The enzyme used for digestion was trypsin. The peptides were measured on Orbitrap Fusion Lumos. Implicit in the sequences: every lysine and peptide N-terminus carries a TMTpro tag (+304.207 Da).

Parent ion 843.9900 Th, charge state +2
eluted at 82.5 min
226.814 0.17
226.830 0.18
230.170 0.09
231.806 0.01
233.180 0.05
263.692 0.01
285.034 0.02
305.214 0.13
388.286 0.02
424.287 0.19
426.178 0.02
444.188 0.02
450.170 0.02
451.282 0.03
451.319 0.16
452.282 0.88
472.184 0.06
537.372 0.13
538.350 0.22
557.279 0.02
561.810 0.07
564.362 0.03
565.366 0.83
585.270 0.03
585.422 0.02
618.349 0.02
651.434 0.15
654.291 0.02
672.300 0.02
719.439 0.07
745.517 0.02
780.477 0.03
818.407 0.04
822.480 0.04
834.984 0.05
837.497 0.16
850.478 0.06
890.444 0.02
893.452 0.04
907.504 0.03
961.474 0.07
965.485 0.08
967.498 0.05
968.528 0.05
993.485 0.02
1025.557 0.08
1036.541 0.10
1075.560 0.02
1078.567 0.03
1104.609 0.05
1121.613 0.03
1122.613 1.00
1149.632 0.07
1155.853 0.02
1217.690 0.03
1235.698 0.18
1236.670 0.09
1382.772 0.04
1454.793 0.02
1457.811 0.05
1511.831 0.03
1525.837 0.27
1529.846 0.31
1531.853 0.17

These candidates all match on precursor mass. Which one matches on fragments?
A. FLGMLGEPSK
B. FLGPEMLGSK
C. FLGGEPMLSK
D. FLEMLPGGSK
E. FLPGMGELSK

E.

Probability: 0.99
Fragment annotation: [(1122.61, "y8"), (452.28, "b1"), (565.37, "b2"), (538.35, "y2"), (424.29, "a1"), (1235.70, "y9"), (837.50, "y5"), (451.32, "y1"), (651.43, "y3"), (305.21, "whole tag"), (537.37, "a2"), (1036.54, "b7"), (1236.67, "b9"), (1025.56, "y7"), (561.81, "y8(2+)"), (1149.63, "b8"), (719.44, "b4"), (850.48, "b5"), (472.18, "int PGMGE"), (968.53, "y6"), (834.98, "prec-H2O(2+)"), (1104.61, "y8-H2O"), (822.48, "a5"), (585.27, "int PGMGEL"), (780.48, "y4"), (907.50, "b6"), (1217.69, "y9-H2O"), (618.35, "y9(2+)")]